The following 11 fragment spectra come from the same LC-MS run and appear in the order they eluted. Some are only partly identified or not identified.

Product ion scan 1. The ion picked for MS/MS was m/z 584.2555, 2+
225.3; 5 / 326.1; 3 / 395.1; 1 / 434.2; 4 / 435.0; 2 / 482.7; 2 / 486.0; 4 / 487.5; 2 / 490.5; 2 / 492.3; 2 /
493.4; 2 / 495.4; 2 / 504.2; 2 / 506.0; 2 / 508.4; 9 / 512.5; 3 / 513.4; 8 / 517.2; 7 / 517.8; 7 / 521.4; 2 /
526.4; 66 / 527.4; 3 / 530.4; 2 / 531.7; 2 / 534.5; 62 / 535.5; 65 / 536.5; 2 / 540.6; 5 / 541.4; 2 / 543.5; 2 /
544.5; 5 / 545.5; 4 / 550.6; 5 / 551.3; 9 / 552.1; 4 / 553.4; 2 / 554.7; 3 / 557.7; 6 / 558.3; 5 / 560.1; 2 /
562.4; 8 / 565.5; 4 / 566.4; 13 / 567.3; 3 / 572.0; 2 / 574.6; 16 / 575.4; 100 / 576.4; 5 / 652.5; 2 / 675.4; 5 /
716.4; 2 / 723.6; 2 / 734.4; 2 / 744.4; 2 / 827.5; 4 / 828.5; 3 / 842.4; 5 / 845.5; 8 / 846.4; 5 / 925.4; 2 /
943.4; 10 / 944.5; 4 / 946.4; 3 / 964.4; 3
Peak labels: 434.2 = y4, 562.4 = y5 +Q, 675.4 = y6 +I, 842.4 = y7 +S(ph), 943.4 = y8 +T, 326.1 = b3 +SHT, 734.4 = b6 +S(ph)IQ, 964.4 = b8 +TE, 744.4 = y7-H3PO4, 845.5 = y8-H3PO4, 925.4 = y8-H2O, 508.4 = b5-H3PO4, 946.4 = b8-H2O, 535.5 = precursor-H3PO4²⁺, 575.4 = precursor-H2O²⁺, 846.4 = y8-H3PO4 isotope, 944.5 = y8 isotope
Sequence: SHTS(ph)IQTEGK 98%
Calculated monoisotopic mass: 1166.4969 Da
Share of listed intensity explained: 44%
Neutral mass: 1166.496 Da

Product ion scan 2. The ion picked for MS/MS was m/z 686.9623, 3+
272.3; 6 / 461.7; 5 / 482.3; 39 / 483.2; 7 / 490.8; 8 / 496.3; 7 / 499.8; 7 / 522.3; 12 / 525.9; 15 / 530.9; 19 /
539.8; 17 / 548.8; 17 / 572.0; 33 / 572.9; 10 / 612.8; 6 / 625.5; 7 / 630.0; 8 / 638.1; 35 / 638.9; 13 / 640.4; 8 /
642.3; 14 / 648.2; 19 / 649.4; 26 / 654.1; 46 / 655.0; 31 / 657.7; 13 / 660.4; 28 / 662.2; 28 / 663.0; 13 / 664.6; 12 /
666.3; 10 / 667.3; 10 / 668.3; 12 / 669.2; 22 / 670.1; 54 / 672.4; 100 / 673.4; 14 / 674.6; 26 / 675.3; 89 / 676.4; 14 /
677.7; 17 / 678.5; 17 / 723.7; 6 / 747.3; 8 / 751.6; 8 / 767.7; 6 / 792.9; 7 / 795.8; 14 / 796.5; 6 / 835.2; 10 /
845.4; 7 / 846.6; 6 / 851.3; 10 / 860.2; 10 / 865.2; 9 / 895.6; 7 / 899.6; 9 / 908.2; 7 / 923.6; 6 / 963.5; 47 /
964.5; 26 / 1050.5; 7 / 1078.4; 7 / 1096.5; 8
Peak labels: 664.6 = y6, 751.6 = y7 +S, 963.5 = y9 +PD, 482.3 = y9²⁺, 1050.5 = y10 +S, 525.9 = y10²⁺, 612.8 = y12²⁺ +SS, 835.2 = b7, 461.7 = b8²⁺ +S, 1096.5 = b10 +SS, 548.8 = b10²⁺, 865.2 = b16²⁺, 496.3 = b9-H2O²⁺, 1078.4 = b10-H2O, 499.8 = b10-H3PO4²⁺, 539.8 = b10-H2O²⁺, 649.4 = b5 or b13-H3PO4²⁺, 677.7 = y13²⁺ or b14-H3PO4²⁺, 964.5 = y9 isotope
Sequence: NRS(ph)PNGESSSPDSGYLSPK 80%; alternatively NRSPNGES(ph)SSPDSGYLSPK 15%
Neutral mass: 2057.865 Da

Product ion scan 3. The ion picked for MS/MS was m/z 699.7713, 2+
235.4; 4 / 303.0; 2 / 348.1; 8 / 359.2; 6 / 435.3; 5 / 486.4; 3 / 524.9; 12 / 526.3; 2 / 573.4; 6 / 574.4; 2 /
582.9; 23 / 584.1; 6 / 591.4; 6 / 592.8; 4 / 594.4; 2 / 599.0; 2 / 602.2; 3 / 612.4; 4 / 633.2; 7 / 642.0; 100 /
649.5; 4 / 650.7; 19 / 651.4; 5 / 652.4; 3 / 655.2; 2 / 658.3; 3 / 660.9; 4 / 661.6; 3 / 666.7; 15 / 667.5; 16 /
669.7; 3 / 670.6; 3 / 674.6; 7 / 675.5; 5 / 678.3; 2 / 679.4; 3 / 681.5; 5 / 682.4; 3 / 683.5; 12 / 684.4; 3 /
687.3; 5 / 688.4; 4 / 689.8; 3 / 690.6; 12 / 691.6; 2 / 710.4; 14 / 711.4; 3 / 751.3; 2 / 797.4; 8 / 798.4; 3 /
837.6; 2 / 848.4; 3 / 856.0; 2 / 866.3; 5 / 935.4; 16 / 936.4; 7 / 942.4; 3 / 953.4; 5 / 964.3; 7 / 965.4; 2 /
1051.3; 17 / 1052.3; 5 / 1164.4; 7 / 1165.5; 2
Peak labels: 359.2 = y3 +PSR, 710.4 = y6 +PSS(ph), 797.4 = y7 +S, 964.3 = y8 +S(ph), 1051.3 = y9 +S, 1164.4 = y10 +I, 582.9 = y10²⁺, 348.1 = b3 +SFI, 435.3 = b4 +S, 602.2 = b5 +S(ph), 612.4 = y6-H3PO4, 866.3 = y8-H3PO4, 953.4 = y9-H3PO4, 591.4 = b6-H3PO4, 942.4 = b9-H3PO4, 650.7 = precursor-H3PO4²⁺, 690.6 = precursor-H2O²⁺, 711.4 = y6 isotope, 798.4 = y7 isotope, 965.4 = y8 isotope, 1052.3 = y9 isotope, 1165.5 = y10 isotope
Sequence: SFISS(ph)SPSS(ph)PSR 85%; alternatively SFISSS(ph)PSS(ph)PSR 5%
Calculated monoisotopic mass: 1397.5265 Da
Share of listed intensity explained: 36%
Neutral mass: 1397.528 Da

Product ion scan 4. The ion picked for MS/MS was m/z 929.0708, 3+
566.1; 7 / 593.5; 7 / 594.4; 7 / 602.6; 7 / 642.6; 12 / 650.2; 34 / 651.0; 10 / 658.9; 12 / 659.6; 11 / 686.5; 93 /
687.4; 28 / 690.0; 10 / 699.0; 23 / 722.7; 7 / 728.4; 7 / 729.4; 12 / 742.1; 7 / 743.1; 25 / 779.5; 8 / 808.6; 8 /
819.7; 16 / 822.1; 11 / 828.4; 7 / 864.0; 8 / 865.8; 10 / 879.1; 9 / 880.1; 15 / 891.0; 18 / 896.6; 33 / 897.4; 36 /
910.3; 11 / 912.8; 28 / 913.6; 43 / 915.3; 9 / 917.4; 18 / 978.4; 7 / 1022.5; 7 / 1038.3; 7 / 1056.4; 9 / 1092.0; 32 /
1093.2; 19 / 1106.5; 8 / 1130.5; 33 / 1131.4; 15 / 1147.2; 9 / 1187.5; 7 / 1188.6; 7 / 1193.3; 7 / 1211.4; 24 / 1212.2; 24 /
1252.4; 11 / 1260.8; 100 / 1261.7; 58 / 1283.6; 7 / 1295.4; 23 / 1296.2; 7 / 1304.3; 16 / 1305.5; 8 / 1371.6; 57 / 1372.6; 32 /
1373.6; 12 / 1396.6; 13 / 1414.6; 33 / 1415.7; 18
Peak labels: 742.1 = y6, 879.1 = y7 +H, 1130.5 = y10 +PPG, 1187.5 = y11 +G, 1371.6 = y13 +PS, 686.5 = y13²⁺, 743.1 = y14²⁺ +L, 822.1 = y16²⁺ +GT, 865.8 = y17²⁺ +S, 1056.4 = b9, 1414.6 = b13, 1022.5 = b20²⁺, 1260.8 = b24²⁺, 1304.3 = b25²⁺ +S, 910.3 = b8-NH3, 1038.3 = b9-H2O, 1283.6 = b12-H2O, 602.6 = b12-H3PO4²⁺, 1396.6 = b13-H2O, 658.9 = b13-H3PO4²⁺, 699.0 = b13-H2O²⁺, 779.5 = b16-H3PO4²⁺, 1211.4 = b23²⁺ or b24-H3PO4²⁺, 896.6 = precursor-H3PO4³⁺, 1131.4 = y10 isotope, 1188.6 = y11 isotope, 1372.6 = y13 isotope, 1415.7 = b13 isotope
Sequence: SRTLS(ph)QSSESGTLPSGPPGHTM(ox)EVSC(cam) 25%; alternatively SRTLSQS(ph)SESGTLPSGPPGHTM(ox)EVSC(cam) 25%; alternatively SRTLSQSS(ph)ESGTLPSGPPGHTM(ox)EVSC(cam) 10%; alternatively S(ph)RTLSQSSESGTLPSGPPGHTM(ox)EVSC(cam) 10%; alternatively other 30%
Neutral mass: 2784.191 Da

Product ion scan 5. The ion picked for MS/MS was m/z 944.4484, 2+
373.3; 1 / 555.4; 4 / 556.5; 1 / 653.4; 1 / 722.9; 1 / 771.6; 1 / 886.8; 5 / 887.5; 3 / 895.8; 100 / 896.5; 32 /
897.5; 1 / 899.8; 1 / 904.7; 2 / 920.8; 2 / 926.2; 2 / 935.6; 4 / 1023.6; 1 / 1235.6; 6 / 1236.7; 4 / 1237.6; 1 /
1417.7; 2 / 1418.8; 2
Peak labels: 373.3 = y3 +PTR, 653.4 = y5 +LS(ph), 1235.6 = b12, 555.4 = y5-H3PO4, 1417.7 = b14-H3PO4, 895.8 = precursor-H3PO4²⁺, 556.5 = y5-H3PO4 isotope, 1236.7 = b12 isotope, 1418.8 = b14-H3PO4 isotope
Sequence: SC(cam)VPAPRPSAPDLS(ph)PTR 90%
Calculated monoisotopic mass: 1886.8710 Da
Share of listed intensity explained: 67%
Neutral mass: 1886.882 Da

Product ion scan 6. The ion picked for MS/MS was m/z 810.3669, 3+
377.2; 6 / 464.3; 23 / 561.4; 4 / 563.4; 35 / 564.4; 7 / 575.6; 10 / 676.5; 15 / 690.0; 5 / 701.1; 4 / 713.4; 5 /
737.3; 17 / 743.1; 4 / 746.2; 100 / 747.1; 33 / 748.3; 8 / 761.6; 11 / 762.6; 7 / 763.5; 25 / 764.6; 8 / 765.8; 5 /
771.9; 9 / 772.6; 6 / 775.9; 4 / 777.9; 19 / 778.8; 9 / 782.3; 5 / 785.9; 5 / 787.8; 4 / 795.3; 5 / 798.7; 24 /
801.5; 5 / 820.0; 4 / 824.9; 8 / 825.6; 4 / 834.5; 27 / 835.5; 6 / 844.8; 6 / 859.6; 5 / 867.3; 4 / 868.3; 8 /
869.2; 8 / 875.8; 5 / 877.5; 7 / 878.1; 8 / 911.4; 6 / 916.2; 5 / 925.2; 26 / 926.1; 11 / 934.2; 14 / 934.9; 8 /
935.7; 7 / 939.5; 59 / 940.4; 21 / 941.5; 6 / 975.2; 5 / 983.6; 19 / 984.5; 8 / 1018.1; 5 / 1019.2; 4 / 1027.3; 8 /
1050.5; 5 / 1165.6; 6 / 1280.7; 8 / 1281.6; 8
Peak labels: 377.2 = y3 +SDR, 464.3 = y4 +S, 563.4 = y5 +V, 676.5 = y6 +I, 763.5 = y7 +S, 834.5 = y8 +A, 935.7 = y9 +T, 1165.6 = y11 +DD, 1280.7 = y12 +D, 746.2 = y14²⁺ +PI, 939.5 = b9, 575.6 = b11²⁺ +PI, 798.7 = b15²⁺, 877.5 = b17²⁺ +AS, 934.2 = b18²⁺ +I, 983.6 = b19²⁺ +V, 824.9 = b16-H2O²⁺, 925.2 = b18-H2O²⁺, 911.4 = a9, 777.9 = precursor-H3PO4³⁺, 564.4 = y5 isotope, 764.6 = y7 isotope, 835.5 = y8 isotope, 940.4 = b9 isotope
Sequence: ASSSRSS(ph)PVPIDDDTASIVSSDR 40%; alternatively AS(ph)SSRSSPVPIDDDTASIVSSDR 20%; alternatively ASS(ph)SRSSPVPIDDDTASIVSSDR 15%; alternatively ASSS(ph)RSSPVPIDDDTASIVSSDR 15%; alternatively other 10%
Neutral mass: 2428.079 Da

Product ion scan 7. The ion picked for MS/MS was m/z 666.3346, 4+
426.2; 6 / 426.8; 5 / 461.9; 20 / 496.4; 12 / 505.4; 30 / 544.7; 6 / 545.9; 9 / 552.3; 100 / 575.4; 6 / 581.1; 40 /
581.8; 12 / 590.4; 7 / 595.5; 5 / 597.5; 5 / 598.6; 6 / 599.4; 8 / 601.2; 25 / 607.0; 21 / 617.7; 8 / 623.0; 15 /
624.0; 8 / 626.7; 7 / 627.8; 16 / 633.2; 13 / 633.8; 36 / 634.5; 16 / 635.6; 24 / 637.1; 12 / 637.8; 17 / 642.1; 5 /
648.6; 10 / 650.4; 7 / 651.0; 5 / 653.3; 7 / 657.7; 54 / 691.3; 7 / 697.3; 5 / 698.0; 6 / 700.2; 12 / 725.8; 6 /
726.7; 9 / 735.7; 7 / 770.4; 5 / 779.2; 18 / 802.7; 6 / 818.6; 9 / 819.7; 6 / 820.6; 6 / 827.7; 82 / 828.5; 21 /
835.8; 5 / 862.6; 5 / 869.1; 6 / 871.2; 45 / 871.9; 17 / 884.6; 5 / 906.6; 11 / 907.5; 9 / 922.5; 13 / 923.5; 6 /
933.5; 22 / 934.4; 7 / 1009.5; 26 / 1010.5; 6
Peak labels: 607.0 = y11²⁺, 635.6 = y12²⁺ +G, 700.2 = y13²⁺ +E, 779.2 = y15²⁺ +SA, 827.7 = y16²⁺ +P, 552.3 = y16³⁺, 871.2 = y17²⁺ +S, 581.1 = y17³⁺, 906.6 = y18²⁺ +A, 922.5 = b9, 461.9 = b9²⁺, 1009.5 = b10 +S, 505.4 = b10²⁺, 633.2 = b13²⁺ +PSA, 697.3 = b14²⁺ +E, 601.2 = b18³⁺, 633.8 = b19³⁺ +P, 651.0 = y13-H3PO4²⁺, 818.6 = y16-H2O²⁺, 923.5 = b9 isotope, 1010.5 = b10 isotope
Sequence: AADRLPNLASPSAEGPPRPS(ph)PGTAPR 85%; alternatively AADRLPNLASPSAEGPPRPSPGT(ph)APR 10%
Calculated monoisotopic mass: 2661.3024 Da
Share of listed intensity explained: 56%
Neutral mass: 2661.309 Da

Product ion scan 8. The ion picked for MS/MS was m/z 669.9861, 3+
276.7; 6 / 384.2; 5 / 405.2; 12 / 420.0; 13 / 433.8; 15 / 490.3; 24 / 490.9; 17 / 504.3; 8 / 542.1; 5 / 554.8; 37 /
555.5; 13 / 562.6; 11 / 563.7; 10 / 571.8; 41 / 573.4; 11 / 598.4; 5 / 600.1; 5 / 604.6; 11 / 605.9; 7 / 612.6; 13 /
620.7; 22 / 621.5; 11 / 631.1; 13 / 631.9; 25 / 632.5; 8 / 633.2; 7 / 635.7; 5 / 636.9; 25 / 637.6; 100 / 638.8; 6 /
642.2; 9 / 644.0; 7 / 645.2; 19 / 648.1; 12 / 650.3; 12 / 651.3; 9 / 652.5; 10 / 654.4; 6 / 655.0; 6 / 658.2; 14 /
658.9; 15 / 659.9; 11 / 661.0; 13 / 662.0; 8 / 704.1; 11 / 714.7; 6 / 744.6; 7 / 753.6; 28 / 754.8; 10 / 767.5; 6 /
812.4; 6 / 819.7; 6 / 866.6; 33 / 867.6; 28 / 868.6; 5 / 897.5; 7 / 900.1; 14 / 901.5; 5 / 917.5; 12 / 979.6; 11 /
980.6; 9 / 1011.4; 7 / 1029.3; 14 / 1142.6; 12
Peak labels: 405.2 = y3 +ETR, 504.3 = y4 +V, 900.1 = y7 +DNS(ph), 1029.3 = y8 +E, 1142.6 = y9 +L, 571.8 = y9²⁺, 767.5 = b7, 866.6 = b8 +V, 433.8 = b8²⁺, 979.6 = b9 +L, 490.3 = b9²⁺, 554.8 = b10²⁺ +E, 917.5 = b16²⁺, 573.4 = y5-H3PO4, 654.4 = y5-NH3, 1011.4 = y8-H2O, 704.1 = b13-H3PO4²⁺, 753.6 = b14-H3PO4²⁺, 612.6 = b11²⁺ or y10-H2O²⁺, 637.6 = precursor-H3PO4³⁺
Sequence: VRGELDPVLEDNS(ph)VETR 98%
Calculated monoisotopic mass: 2006.9310 Da
Share of listed intensity explained: 47%
Neutral mass: 2006.936 Da

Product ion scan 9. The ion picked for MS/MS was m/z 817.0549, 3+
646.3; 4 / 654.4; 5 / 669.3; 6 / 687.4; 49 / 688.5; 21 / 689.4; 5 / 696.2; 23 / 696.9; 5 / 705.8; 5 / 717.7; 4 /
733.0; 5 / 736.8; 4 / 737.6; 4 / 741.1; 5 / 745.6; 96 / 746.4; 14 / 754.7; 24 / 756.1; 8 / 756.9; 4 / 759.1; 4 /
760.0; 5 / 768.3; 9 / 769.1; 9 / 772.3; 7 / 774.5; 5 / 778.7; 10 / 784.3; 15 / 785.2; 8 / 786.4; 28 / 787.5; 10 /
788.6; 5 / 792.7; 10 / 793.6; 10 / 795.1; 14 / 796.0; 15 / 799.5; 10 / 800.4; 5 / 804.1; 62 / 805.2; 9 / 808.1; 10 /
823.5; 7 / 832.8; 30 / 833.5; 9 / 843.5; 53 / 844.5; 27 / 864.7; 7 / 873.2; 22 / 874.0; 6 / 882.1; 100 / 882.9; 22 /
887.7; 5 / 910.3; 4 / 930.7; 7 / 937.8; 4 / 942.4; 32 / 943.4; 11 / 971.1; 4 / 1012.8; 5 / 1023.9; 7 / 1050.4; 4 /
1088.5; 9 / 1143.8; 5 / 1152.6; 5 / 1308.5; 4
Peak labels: 687.4 = y6, 786.4 = y7 +V, 843.5 = y8 +G, 942.4 = y9 +V, 793.6 = y22³⁺, 1050.4 = b9, 654.4 = b12²⁺ +EGA, 804.1 = b15²⁺ +TVV, 882.1 = b17²⁺ +GV, 669.3 = y6-H2O, 745.6 = b14-H2O²⁺, 795.1 = b15-H2O²⁺, 910.3 = b19-H3PO4²⁺, 754.7 = b14²⁺ or b15-H3PO4²⁺, 832.8 = b16²⁺ or b17-H3PO4²⁺, 688.5 = y6 isotope, 787.5 = y7 isotope, 844.5 = y8 isotope, 943.4 = y9 isotope
Sequence: AST(ph)PKEQDLEGATVVGVPGEEQK 60%; alternatively AS(ph)TPKEQDLEGATVVGVPGEEQK 35%
Neutral mass: 2448.143 Da

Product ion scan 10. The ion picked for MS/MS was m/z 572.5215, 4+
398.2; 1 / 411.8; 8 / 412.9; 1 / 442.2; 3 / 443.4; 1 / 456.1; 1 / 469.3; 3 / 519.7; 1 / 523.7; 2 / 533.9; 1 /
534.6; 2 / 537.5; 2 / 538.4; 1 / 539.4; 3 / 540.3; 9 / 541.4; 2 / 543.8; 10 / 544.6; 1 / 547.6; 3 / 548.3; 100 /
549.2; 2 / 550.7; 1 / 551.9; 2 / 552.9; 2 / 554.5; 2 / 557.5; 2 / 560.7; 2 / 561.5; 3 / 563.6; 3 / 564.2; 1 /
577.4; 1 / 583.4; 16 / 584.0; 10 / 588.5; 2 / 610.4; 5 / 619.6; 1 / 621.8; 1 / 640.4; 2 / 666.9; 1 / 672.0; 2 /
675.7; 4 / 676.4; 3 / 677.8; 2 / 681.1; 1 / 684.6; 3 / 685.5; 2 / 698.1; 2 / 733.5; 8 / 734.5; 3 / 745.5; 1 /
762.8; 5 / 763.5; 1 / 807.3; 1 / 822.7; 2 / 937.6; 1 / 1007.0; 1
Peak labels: 411.8 = y7²⁺, 469.3 = y8²⁺ +D, 640.4 = y12²⁺, 698.1 = y13²⁺ +D, 540.3 = b9²⁺, 733.5 = b13²⁺, 442.2 = b4-H2O, 684.6 = b13-H3PO4²⁺, 548.3 = precursor-H3PO4⁴⁺, 443.4 = b4-H2O isotope
Sequence: RTSDS(ph)HEDAGTLDFSSLLKK 50%; alternatively RTS(ph)DSHEDAGTLDFSSLLKK 30%; alternatively RT(ph)SDSHEDAGTLDFSSLLKK 15%
Neutral mass: 2286.057 Da

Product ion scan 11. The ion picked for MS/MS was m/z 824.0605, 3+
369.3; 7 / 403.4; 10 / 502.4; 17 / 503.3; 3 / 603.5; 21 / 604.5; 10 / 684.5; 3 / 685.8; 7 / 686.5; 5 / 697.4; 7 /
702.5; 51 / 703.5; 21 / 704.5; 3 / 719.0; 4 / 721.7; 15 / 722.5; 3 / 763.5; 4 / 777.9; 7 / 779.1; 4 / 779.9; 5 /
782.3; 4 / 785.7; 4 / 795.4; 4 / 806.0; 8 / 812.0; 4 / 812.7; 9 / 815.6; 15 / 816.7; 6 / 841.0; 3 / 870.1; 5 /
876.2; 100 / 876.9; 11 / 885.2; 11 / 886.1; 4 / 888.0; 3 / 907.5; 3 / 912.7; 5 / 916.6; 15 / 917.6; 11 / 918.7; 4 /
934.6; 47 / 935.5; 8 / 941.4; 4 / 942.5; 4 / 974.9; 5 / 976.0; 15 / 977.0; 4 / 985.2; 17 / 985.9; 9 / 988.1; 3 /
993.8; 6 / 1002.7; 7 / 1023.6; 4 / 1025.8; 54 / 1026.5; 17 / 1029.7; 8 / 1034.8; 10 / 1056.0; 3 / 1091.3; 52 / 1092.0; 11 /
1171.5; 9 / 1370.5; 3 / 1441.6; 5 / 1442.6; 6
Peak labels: 403.4 = y3 +LDR, 502.4 = y4 +V, 603.5 = y5 +T, 702.5 = y6 +V, 815.6 = y7 +I, 916.6 = y8 +T, 1029.7 = y9 +L, 1002.7 = y18²⁺, 697.4 = b6, 941.4 = b8 +DE, 1370.5 = b12, 685.8 = b12²⁺, 1441.6 = b13 +A, 721.7 = b13²⁺, 777.9 = b14²⁺ +L, 885.2 = b16²⁺ +TI, 934.6 = b17²⁺ +V, 985.2 = b18²⁺ +T, 1034.8 = b19²⁺ +V, 1091.3 = b20²⁺ +L, 684.5 = y6-H2O, 369.3 = b4-H3PO4, 876.2 = b16-H2O²⁺, 976.0 = b18-H2O²⁺, 985.9 = b19-H3PO4²⁺, 1025.8 = b19-H2O²⁺, 503.3 = y4 isotope, 604.5 = y5 isotope, 703.5 = y6 isotope, 816.7 = y7 isotope, 917.6 = y8 isotope, 1442.6 = b13 isotope
Sequence: LS(ph)SVTEDEDQDAALTIVTVLDR 45%; alternatively LSS(ph)VTEDEDQDAALTIVTVLDR 30%; alternatively LSSVT(ph)EDEDQDAALTIVTVLDR 25%
Neutral mass: 2469.160 Da

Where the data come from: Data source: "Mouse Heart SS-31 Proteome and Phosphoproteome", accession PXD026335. In terms of species, the sample is from Mus musculus. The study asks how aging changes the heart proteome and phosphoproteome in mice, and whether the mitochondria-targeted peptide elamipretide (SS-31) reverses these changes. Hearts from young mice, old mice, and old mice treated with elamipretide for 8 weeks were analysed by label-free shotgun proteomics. Sample details: material: heart; extract: phosphopeptide enrichment (Fe-IMAC); method: LTQ Orbitrap Velos, CID ion trap MS/MS. enzyme=trypsin. The fragments were produced by CID. Fragment m/z values are accurate only to about 0.5.